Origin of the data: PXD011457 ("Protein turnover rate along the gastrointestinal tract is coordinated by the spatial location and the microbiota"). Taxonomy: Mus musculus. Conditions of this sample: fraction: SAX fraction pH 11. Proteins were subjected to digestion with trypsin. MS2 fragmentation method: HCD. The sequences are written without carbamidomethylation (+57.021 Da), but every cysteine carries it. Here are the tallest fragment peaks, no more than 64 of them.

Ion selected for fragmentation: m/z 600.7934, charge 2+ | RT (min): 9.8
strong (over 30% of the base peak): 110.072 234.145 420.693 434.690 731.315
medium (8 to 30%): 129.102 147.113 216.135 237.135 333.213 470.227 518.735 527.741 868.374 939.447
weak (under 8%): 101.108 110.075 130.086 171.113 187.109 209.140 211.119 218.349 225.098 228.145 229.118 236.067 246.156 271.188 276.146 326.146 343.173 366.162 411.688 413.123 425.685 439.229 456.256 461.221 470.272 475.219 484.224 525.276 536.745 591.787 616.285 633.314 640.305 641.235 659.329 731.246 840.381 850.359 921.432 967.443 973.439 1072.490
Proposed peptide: ARDLCDHVSK [near certain]
Monoisotopic mass: 1199.5717 Da
Precursor mass error: +0.5 ppm
Intensity explained: 72%
Cleavages seen: 8 of 9
From protein: Caspase-1 (Casp1, P29452)
Neutral mass: 1199.572 Da
Residues whose order the peaks leave open: A1-R2
Explained peaks:
- y1, 147.113
- y2, 234.145
- y3, 333.213
- y4, 470.272
- y8, 973.439
- b2, 228.145
- b3, 343.173
- b4, 456.256
- b5, 616.285
- b6, 731.315
- b6 2+, 366.162
- b7, 868.374
- b7 2+, 434.690
- b8, 967.443
- b8 2+, 484.224
- b9 2+, 527.741
- y1-H2O, 129.102
- y1-NH3, 130.086
- y2-H2O, 216.135
- b2-NH3, 211.119
- b3-NH3, 326.146
- b4-NH3, 439.229
- b7-H2O, 850.359
- b7-H2O 2+, 425.685
- b8-H2O 2+, 475.219
- b9-H2O 2+, 518.735
- a7, 840.381
- a8, 939.447
- precursor-H2O 2+, 591.787
- int(VS), 187.109
- int(HV-CO), 209.140
- int(DL), 229.118
- int(HV), 237.135
- int(CDH), 413.123
- immonium K, 101.108
- immonium H, 110.072